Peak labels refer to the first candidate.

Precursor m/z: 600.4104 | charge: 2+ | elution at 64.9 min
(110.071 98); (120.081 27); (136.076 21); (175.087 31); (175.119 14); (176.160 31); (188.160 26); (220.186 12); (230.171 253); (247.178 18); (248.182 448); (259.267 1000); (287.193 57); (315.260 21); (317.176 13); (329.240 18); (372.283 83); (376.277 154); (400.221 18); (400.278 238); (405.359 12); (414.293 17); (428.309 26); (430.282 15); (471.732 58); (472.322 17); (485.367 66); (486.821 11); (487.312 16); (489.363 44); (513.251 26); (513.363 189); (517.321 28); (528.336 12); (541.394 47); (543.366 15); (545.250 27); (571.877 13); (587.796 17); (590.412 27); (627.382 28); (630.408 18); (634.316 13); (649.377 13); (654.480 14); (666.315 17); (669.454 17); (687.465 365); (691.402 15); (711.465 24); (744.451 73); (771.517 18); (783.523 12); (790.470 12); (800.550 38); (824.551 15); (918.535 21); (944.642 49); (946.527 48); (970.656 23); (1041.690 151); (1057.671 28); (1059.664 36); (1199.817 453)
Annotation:
m/z 376.277: y1
m/z 489.363: y2
m/z 590.412: y3
m/z 687.465: y4
m/z 800.550: y5
m/z 287.193: b1
m/z 400.278: b2
m/z 513.363: b3
m/z 711.465: b5
m/z 824.551: b6
m/z 669.454: y4-H2O
m/z 783.523: y5-NH3
m/z 372.283: a2
m/z 485.367: a3
m/z 1199.817: precursor
m/z 230.171: whole tag
Interpretation: [TMT6plex]-GLIPTLK[TMT6plex], moderate, 75% or [TMT6plex]-GLIPTIK[TMT6plex], very weak, 20%
These differ only by I and L, which have the same mass.

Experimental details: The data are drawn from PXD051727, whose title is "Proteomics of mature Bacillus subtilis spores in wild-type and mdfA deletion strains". The sample was obtained from Bacillus subtilis PY79. Recorded for this sample: strain: PY79; material: mature spores; extract: high pH reversed-phase peptide fraction; fraction: 8. Proteolytic enzyme: trypsin. The mass spectrometer used for acquisition was Orbitrap Fusion.